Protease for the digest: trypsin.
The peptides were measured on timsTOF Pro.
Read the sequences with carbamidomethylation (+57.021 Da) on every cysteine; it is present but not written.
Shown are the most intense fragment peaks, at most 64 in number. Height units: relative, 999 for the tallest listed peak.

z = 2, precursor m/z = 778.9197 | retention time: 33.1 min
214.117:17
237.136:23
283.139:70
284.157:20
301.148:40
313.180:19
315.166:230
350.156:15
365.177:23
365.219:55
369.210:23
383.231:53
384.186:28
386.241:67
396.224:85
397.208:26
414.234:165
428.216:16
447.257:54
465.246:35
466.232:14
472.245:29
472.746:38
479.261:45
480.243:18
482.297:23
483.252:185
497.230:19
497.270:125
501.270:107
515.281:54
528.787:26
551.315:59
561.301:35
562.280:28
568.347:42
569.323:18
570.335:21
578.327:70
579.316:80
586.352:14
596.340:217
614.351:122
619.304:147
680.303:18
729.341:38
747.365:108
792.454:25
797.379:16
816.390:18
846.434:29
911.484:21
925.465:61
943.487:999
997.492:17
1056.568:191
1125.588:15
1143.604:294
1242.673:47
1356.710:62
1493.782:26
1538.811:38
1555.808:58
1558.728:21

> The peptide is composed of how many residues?
It has 16 residues.

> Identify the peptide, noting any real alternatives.
TVNVSLPVQGDGGSVK
Reliability: 0.99

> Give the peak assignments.
943.49 [y10+], 1143.60 [y12+], 315.17 [b3+], 596.34 [b6-H2O+], 1056.57 [y11+], 483.25 [b5-H2O+], 414.23 [b4+], 619.30 [y7+], 614.35 [b6+], 747.37 [y8+], 501.27 [b5+], 396.22 [b4-H2O+], 386.24 [a4+], 1356.71 [y14+], 925.47 [y10-H2O+], 447.26 [y5+], 1242.67 [y13+], 729.34 [y8-H2O+], 472.25 [y10++], 846.43 [y9+], 562.28 [y6+], 528.79 [y11++], 397.21 [b4-NH3+], 792.45 [b8-H2O+], 365.18 [y8-H2O++], 214.12 [VN internal], 1125.59 [y12-H2O+], 586.35 [a6+]